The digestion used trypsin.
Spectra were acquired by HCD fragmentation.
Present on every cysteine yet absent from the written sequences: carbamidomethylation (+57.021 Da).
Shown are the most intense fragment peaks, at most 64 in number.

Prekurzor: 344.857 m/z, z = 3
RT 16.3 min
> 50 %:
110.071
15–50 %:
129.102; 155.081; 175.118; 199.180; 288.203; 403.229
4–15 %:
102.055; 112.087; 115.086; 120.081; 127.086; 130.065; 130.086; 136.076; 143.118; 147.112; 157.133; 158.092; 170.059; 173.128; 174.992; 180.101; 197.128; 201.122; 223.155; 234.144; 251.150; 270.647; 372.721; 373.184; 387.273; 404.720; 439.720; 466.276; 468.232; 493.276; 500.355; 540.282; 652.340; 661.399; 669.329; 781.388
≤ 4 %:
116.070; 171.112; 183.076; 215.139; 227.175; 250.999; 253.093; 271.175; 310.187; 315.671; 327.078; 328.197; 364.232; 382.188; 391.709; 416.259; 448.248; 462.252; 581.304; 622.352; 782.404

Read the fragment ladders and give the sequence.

The 3+ precursor at m/z 344.857 corresponds to a neutral mass of 1031.549 Da.

y ladder, read from the C-terminal end, beginning with water plus a proton (19.018):
y1 175.118: +156.100 = R
y2 288.203: +113.085 = L/I
y3 403.229: +115.026 = D
y4 540.282: +137.053 = H
y5 669.329: +129.047 = E
y6 782.404: +113.075 = L/I
What remains between the final y ion and the whole peptide (MH+)? 250.15 = possibly H + L/I (order not shown)

b ions, from the N-terminus, starting at a proton (1.007):
b2 251.150: +250.143 = possibly H + L/I (order not shown)
b3 364.232: +113.082 = L/I
b4 493.276: +129.044 = E

Putting the steps together: [250.143 Da]LEHDLR. This is not a full sequence. L = Leu or Ile.

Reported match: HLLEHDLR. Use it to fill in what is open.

HL weighs 250.143, for the gap of 250.143.
Peptide mass: 1031.551 Da (calculated).

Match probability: 99%
Fragment assignments: 110.071 -> H immonium, 288.203 -> y2, 175.118 -> y1, 403.229 -> y3, 199.180 -> int(LL-CO), 270.647 -> y4 2+, 251.150 -> b2, 223.155 -> a2, 102.055 -> E immonium, 493.276 -> b4, 158.092 -> y1-NH3, 540.282 -> y4, 373.184 -> b6 2+, 669.329 -> y5, 112.087 -> R-NH3 immonium, 448.248 -> y7 2+, 364.232 -> b3, 782.404 -> y6, 315.671 -> b5 2+, 391.709 -> y6 2+, 253.093 -> int(HD), 227.175 -> int(LL), 271.175 -> y2-NH3